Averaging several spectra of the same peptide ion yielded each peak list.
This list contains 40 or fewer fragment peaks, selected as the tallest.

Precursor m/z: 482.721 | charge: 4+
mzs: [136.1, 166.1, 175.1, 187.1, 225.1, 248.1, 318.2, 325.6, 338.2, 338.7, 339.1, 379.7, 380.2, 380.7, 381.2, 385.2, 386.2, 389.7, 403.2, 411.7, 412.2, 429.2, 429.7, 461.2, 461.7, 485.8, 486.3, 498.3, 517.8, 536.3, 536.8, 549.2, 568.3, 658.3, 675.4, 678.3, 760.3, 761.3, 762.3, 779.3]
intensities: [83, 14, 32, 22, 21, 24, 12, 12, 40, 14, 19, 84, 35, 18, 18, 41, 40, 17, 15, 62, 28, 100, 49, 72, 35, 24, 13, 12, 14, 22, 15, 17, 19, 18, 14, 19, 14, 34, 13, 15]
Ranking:
1. QHHYETIVM[Oxidation]GAS[Phospho]FRR (good)
Modifications: oxidation on M9 and phosphorylation on S12; Elemental formula: C80H123N26O26PS; Matched intensity: 26%; Backbone bonds with an ion: 3 of 14; Protein match: Transaldolase A (talA, P0A867); Taxon: Escherichia coli
Ion assignments:
136.1: immonium Y
166.1: y2^2+
175.1: y1
248.1: b2-H2O
385.2: b3-H2O
403.2: b3
517.8: y9-H3PO4^2+
549.2: b4-NH3 or y13-H2O^3+
568.3: y10-H3PO4^2+ or y14-H3PO4^3+
675.4: y6-H3PO4
678.3: b5-NH3
779.3: b6-NH3

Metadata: Material from Escherichia coli was analysed. Dissociation method: HCD. MS2 resolution: low (0.5 m/z tolerance).